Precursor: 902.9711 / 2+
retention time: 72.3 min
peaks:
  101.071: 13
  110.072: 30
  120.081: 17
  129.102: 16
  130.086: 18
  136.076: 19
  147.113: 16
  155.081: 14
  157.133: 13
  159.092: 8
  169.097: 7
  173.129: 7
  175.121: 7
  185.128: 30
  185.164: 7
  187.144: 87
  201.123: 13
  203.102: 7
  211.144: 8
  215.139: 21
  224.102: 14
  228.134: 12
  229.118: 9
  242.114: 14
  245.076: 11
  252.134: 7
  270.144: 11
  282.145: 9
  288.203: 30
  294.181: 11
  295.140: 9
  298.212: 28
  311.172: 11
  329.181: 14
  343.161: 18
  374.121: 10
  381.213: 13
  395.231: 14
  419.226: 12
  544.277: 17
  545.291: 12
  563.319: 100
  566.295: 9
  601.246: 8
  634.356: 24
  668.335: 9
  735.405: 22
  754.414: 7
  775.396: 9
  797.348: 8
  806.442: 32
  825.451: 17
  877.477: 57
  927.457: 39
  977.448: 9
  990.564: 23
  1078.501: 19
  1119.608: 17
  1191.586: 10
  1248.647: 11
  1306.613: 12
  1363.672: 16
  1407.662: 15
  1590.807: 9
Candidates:
- TIGGLDEEIAATAPATFK	very strong
Precursor mass error: +1.2 ppm
Share of listed intensity explained: 60%
Backbone bonds with an ion: 14 of 17
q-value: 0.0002
Precursor neutral mass: 1803.928 Da
Peaks accounted for:
| m/z | ion |
|---|---|
| 120.081 | F immonium |
| 129.102 | y1-H2O |
| 130.086 | y1-NH3 |
| 147.113 | y1 |
| 157.133 | internal-IA-CO |
| 169.097 | internal-AP |
| 185.128 | internal-IA |
| 187.144 | a2 |
| 201.123 | internal-LD-CO |
| 215.139 | b2 |
| 228.134 | internal-IGG |
| 229.118 | internal-LD |
| 245.076 | internal-DE |
| 252.134 | internal-TAP-H2O |
| 270.144 | internal-TAP |
| 294.181 | y2 |
| 311.172 | b4-H2O |
| 329.181 | b4 |
| 343.161 | internal-GGLD |
| 374.121 | internal-DEE |
| 395.231 | y3 |
| 563.319 | y5 |
| 634.356 | y6 |
| 735.405 | y7 |
| 806.442 | y8 |
| 877.477 | y9 |
| 990.564 | y10 |
| 1119.608 | y11 |
| 1248.647 | y12 |
| 1363.672 | y13 |
| 1590.807 | y16 |

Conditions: Source species: Drosophila melanogaster. Protein cleavage by trypsin. The peptide ions were fragmented by HCD; the mass spectrometer was Q Exactive.